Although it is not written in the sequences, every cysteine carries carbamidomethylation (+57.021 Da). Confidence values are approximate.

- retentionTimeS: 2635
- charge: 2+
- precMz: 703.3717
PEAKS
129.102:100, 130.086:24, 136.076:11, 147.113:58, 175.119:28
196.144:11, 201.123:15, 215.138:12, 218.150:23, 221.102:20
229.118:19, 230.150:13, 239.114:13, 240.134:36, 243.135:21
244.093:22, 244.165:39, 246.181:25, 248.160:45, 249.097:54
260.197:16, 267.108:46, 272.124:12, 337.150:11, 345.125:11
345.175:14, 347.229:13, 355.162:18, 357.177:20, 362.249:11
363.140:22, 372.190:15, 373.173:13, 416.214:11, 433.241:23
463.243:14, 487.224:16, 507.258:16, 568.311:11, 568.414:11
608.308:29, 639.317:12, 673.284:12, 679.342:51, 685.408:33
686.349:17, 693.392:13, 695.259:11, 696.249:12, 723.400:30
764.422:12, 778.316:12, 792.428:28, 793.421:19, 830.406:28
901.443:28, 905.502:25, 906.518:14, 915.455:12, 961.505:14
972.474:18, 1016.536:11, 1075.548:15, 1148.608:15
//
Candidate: EKDQLIATCTVK (confidence 99%)
Chemical formula: C59H104N16O21S | Calculated mass: 1404.7283 Da | Precursor error: +0.4 ppm | Matched intensity: 38% | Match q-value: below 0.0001
Explained peaks: 129.102 is y1-H2O; 130.086 is y1-NH3; 147.113 is y1; 230.150 is a2; 240.134 is b2-H2O; 246.181 is y2; 345.175 is a3; 347.229 is y3; 355.162 is b3-H2O; 357.177 is int DQL; 372.190 is int KDQ; 373.173 is b3; 507.258 is y4; 608.308 is y5; 679.342 is y6; 792.428 is y7; 905.502 is y8; 1016.536 is y9-NH3; 1148.608 is y10

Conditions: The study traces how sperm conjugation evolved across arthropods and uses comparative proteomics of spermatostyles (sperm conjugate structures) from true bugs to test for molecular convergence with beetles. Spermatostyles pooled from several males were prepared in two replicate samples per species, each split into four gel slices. Recorded for this sample: organism: Cuerna striata; material: spermatostyles (pooled from several males); extract: SDS-PAGE gel slice, in-gel tryptic digest; fraction: gel slice 2. Digestion protease: trypsin. The instrument was Orbitrap Fusion Lumos.